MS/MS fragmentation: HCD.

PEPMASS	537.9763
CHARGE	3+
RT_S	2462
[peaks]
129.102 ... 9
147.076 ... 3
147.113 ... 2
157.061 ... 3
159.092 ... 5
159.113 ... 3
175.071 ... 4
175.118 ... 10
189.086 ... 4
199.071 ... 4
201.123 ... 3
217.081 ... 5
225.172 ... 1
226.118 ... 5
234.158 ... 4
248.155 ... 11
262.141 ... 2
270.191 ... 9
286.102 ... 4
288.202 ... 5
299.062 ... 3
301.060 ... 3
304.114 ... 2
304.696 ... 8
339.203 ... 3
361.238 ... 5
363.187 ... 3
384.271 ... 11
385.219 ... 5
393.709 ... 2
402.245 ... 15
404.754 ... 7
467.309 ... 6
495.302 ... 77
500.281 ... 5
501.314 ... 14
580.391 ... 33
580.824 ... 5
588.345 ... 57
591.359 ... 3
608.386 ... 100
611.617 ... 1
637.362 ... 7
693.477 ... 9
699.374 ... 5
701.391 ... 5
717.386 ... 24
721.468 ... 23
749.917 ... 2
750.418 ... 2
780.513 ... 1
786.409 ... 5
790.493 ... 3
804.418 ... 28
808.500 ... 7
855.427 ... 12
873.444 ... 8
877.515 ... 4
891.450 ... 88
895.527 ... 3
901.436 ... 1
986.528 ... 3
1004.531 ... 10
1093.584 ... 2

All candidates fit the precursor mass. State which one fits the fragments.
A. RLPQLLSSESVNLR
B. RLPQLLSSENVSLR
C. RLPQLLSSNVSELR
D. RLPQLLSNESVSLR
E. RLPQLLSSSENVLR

A, i.e. RLPQLLSSESVNLR. Count of matched b and y ions: 19 for A, 17 for B, 16 for C, 14 for D and 17 for E.

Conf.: 99%
Ion assignments: internal SS-CO (147.076), internal SS-H2O (157.061), internal SS (175.071), y1 (175.118), internal SE-CO (189.086), internal SE-H2O (199.071), internal LS (201.123), internal SE (217.081), internal PQ (226.118), b4++ (248.155), b2 (270.191), internal SSE-H2O (286.102), y2 (288.202), internal SSE (304.114), b5++ (304.696), internal LPQ (339.203), b6++ (361.238), y3-NH3 (385.219), y7-H2O++ (393.709), y3 (402.245), b7++ (404.754), a4 (467.309), b4 (495.302), y4 (501.314), a5 (580.391), y5 (588.345), b5-NH3 (591.359), b5 (608.386), a6 (693.477), y6-H2O (699.374), y6 (717.386), b6 (721.468), y7-H2O (786.409), b7-H2O (790.493), y7 (804.418), b7 (808.500), y8-H2O (873.444), b8-H2O (877.515), y8 (891.450), b8 (895.527), y9-H2O (986.528), y9 (1004.531)